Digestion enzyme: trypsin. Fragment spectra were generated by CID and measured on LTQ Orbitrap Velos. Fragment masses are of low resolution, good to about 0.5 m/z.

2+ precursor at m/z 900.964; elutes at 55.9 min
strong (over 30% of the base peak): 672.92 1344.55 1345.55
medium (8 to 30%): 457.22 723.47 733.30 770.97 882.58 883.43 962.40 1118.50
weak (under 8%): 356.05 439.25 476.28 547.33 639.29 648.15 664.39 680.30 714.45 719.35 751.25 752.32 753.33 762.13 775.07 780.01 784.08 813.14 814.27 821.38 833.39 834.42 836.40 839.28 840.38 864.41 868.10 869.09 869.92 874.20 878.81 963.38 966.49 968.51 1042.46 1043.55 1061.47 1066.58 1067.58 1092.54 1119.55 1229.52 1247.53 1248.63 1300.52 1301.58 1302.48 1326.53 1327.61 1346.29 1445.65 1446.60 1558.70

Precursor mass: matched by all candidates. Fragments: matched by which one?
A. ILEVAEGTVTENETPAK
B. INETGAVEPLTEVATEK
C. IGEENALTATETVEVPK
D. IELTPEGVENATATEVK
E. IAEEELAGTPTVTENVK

IELTPEGVENATATEVK, listed as D. The b and y ion matches total 5 for A, 2 for B, 1 for C, 19 for D and 3 for E.

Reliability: near certain
Peak identities:
1344.55  y13
672.92  y13²⁺
1345.55  y13 isotope
962.40  y9
723.47  y14²⁺
1118.50  y11
770.97  y15-H2O²⁺
457.22  b4
780.01  y15²⁺
833.39  y8
839.28  b8
648.15  y6
963.38  y9 isotope
1445.65  y14
476.28  y4
968.51  b9
821.38  b8-H2O
1326.53  y13-H2O
1247.53  y12
1119.55  y11 isotope
1248.63  y12 isotope
1061.47  y10
547.33  y5
439.25  b4-H2O
719.35  y7
834.42  y8 isotope
356.05  b3
1446.60  y14 isotope
840.38  b8 isotope
1229.52  y12-H2O
1558.70  y15